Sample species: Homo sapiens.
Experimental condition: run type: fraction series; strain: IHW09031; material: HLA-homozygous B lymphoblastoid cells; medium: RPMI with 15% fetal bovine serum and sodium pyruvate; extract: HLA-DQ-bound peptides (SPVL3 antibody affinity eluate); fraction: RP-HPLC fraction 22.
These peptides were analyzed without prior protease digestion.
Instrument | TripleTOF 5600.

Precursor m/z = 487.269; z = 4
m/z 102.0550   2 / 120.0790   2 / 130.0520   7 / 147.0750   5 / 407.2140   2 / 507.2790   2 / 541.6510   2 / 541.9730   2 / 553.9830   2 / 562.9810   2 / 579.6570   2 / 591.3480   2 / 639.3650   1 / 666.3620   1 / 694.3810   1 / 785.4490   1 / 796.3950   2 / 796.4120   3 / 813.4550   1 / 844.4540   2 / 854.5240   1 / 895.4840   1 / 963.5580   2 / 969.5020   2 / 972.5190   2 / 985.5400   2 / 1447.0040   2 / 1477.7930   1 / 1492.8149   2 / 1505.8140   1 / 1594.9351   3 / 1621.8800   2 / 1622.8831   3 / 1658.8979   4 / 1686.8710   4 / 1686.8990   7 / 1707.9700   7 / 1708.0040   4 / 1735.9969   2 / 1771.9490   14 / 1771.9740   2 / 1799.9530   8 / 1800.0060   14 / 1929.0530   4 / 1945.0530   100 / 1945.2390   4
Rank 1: ERLREEVTKLRM(+15.99)ELQ (prob. 90%)
Modified residues: oxidation on M12
Molecular formula: C81H144N26O27S
Intensity explained: 19%
Bonds covered: 4 of 14
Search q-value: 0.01
Source protein: Low affinity immunoglobulin epsilon Fc receptor (FCER2, P06734)
Taxon: Homo sapiens
Precursor neutral mass: 1945.047 Da
Interpreted peaks: 147.0750 y1+; 407.2140 b6++; 507.2790 b8++; 1686.8990 b13+; 562.9810 b13+++; 1800.0060 b14+; 130.0520 y1-NH3+; 666.3620 b5-H2O+; 796.3950 b6-NH3+; 895.4840 b7-NH3+; 1735.9969 b14-CH4SO+; 102.0550 a1+